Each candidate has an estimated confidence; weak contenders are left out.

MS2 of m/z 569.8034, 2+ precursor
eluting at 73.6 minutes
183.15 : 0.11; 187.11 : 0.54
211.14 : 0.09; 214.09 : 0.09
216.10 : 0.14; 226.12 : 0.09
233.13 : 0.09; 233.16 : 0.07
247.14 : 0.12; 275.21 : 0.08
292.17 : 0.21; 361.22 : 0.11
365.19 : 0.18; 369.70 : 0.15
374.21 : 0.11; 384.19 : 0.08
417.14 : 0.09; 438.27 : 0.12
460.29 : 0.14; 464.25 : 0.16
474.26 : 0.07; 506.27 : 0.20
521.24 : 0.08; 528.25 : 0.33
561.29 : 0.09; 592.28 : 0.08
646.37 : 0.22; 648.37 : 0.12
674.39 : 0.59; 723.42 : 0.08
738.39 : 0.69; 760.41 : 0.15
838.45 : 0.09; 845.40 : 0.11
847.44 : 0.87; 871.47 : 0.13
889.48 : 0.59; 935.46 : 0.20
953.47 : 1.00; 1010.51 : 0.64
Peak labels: y3 361.22, y4 460.29, y5 646.37, y6 760.41, y7 847.44, y8 1010.51, b2 292.17, precursor-NH3^2 561.29
Possible peptides: {"KYSNWVVSR": 0.99}
Modifications: none
Precursor error: -0.7 ppm
Share of listed intensity explained: 27%
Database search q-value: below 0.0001
Protein match: Succinate/fumarate oxidoreductase, iron-sulfur protein, putative (CT2041, Q8KAW0)
Location: 130-138
Protein's organism: Chlorobaculum tepidum
Neutral mass: 1137.592 Da
Apparently also in the isolation window: SVGGTPIYM(ox)AK (2+), giving b2 187.11, y3 365.19, y4 528.25, y6 738.39, y9 953.47

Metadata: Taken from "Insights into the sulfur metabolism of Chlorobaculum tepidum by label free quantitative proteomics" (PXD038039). The sample material stems from Chlorobaculum tepidum TLS. Sample conditions: material: whole cell lysate; time: 40 hours post incubation. The protease here was trypsin. Ion dissociation was performed by HCD.